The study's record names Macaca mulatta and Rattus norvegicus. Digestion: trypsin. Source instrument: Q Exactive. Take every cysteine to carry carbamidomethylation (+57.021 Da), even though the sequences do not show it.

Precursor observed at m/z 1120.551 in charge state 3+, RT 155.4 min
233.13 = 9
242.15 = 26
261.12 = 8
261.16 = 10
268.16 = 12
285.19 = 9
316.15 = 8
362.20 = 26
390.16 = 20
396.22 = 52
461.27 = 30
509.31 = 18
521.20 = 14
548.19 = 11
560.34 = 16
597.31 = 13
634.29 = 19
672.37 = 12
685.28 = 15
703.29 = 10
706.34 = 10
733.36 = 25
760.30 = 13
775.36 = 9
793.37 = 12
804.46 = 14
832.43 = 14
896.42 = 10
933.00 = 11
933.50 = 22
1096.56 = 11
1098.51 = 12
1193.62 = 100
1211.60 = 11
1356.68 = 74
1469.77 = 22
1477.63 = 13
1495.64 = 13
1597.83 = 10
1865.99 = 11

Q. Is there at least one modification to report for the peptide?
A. Modifications to report: none.

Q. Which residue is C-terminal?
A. K (lysine).

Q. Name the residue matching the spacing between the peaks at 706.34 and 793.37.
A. The two peaks differ by 87.03; this matches serine (S), residue mass 87.03.

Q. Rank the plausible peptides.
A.
  LQSTEFSPSGSETGSPGLQIYPYEMLVVTNK: 99%

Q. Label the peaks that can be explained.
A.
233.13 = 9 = int(YP-CO)
242.15 = 26 = b(2)
261.12 = 8 = int(YP)
261.16 = 10 = y(2)
268.16 = 12 = int(PGL)
285.19 = 9 = ?
316.15 = 8 = ?
362.20 = 26 = y(3)
390.16 = 20 = int(PYE)
396.22 = 52 = int(PGLQ)
461.27 = 30 = y(4)
509.31 = 18 = int(PGLQI)
521.20 = 14 = int(PYEM)
548.19 = 11 = ?
560.34 = 16 = y(5)
597.31 = 13 = y(10)^2
634.29 = 19 = int(PYEML)
672.37 = 12 = int(PGLQIY)
685.28 = 15 = ?
703.29 = 10 = ?
706.34 = 10 = b(6)
733.36 = 25 = int(PYEMLV)
760.30 = 13 = ?
775.36 = 9 = b(7)-H2O
793.37 = 12 = b(7)
804.46 = 14 = y(7)
832.43 = 14 = ?
896.42 = 10 = ?
933.00 = 11 = y(16)^2
933.50 = 22 = y(8)
1096.56 = 11 = y(9)
1098.51 = 12 = ?
1193.62 = 100 = y(10)
1211.60 = 11 = ?
1356.68 = 74 = y(11)
1469.77 = 22 = y(12)
1477.63 = 13 = b(15)-H2O
1495.64 = 13 = b(15)
1597.83 = 10 = y(13)
1865.99 = 11 = ?

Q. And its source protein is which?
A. Dematin (EPB49, H9FR35, Macaca mulatta), residues 276 to 306.

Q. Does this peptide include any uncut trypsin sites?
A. Count: 0.